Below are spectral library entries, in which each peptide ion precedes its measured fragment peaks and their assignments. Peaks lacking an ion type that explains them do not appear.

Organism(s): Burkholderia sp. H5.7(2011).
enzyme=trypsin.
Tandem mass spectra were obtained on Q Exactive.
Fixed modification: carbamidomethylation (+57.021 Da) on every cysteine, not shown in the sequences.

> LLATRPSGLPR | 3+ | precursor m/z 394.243
86.097; 100 [immonium L/I]
112.087; 4 [immonium R-NH3]
155.081; 1 [int(AT-H2O)]
157.134; 3 [int(LA-CO)]
158.092; 3 [y(1)-NH3]
173.092; 2 [int(AT)]
175.119; 7 [y(1)]
185.129; 1 [int(LA)]
199.180; 34 [a(2)]
227.176; 6 [b(2)]
255.145; 10 [y(2)-NH3]
272.170; 3 [y(2)]
313.682; 2 [y(6)++]
329.193; 5 [int(ATR)]
383.220; 3 [y(7)-NH3++]
391.732; 1 [y(7)++]
442.261; 8 [y(8)++]
468.772; 2 [y(9)-H2O++]
477.777; 88 [y(9)++]
478.278; 98 [y(9)++ isotope]
525.811; 2 [y(10)-NH3++]
529.306; 2 [y(5)]
534.319; 31 [y(10)++]
626.360; 19 [y(6)]
765.428; 2 [y(7)-NH3]
796.466; 3 [b(8)]
Conf.: very high, 99%

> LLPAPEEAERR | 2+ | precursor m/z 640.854
141.103; 4 [int(PA-CO)]
169.098; 7 [int(PA)]
175.119; 9 [y(1)]
199.181; 14 [a(2)]
227.103; 1 [int(PE)]
227.176; 5 [b(2)]
324.227; 2 [b(3)]
331.221; 7 [y(2)]
356.144; 1 [int(PEE)]
435.210; 5 [y(7)-NH3++]
443.723; 15 [y(7)++]
479.241; 3 [y(8)++]
518.761; 1 [y(9)-H2O++]
519.257; 7 [y(9)-NH3++]
524.235; 1 [int(PAPEE)]
527.768; 100 [y(9)++]
531.300; 2 [y(4)]
556.225; 1 [int(PEEAE)]
584.311; 9 [y(10)++]
660.342; 2 [y(5)]
712.328; 2 [int(PEEAER)]
869.412; 6 [y(7)-NH3]
886.444; 9 [y(7)]
957.479; 2 [y(8)]
1037.503; 3 [y(9)-NH3]
1054.530; 11 [y(9)]
1106.586; 1 [b(10)]
Conf.: very high, 99%

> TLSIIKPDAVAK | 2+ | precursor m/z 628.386
129.102; 45 [y(1)-H2O]
130.086; 17 [y(1)-NH3]
143.117; 6 [int(AV-CO)]
147.113; 28 [y(1)]
171.112; 2 [int(AV)]
187.144; 100 [a(2)]
197.129; 2 [b(2)-H2O]
200.139; 8 [y(2)-H2O]
201.123; 15 [y(2)-NH3]
215.139; 38 [b(2)]
218.149; 27 [y(2)]
242.185; 10 [int(IK)]
284.124; 5 [int(PDA)]
284.159; 31 [b(3)-H2O]
302.170; 29 [b(3)]
314.207; 4 [int(LSI)]
317.218; 4 [y(3)]
364.717; 3 [y(7)++]
383.192; 9 [int(PDAV)]
387.260; 4 [a(4)]
388.255; 12 [y(4)]
397.244; 23 [b(4)-H2O]
415.253; 9 [b(4)]
421.259; 2 [y(8)++]
454.230; 6 [int(PDAVA)]
521.319; 29 [y(10)++]
528.341; 5 [b(5)]
577.859; 6 [y(11)++]
582.324; 11 [y(6)-H2O]
600.334; 59 [y(6)]
619.875; 2 [prec-NH3++]
728.429; 30 [y(7)]
824.486; 5 [y(8)-NH3]
841.514; 36 [y(8)]
939.556; 9 [b(9)]
954.600; 9 [y(9)]
1041.629; 39 [y(10)]
Conf.: very high, 99%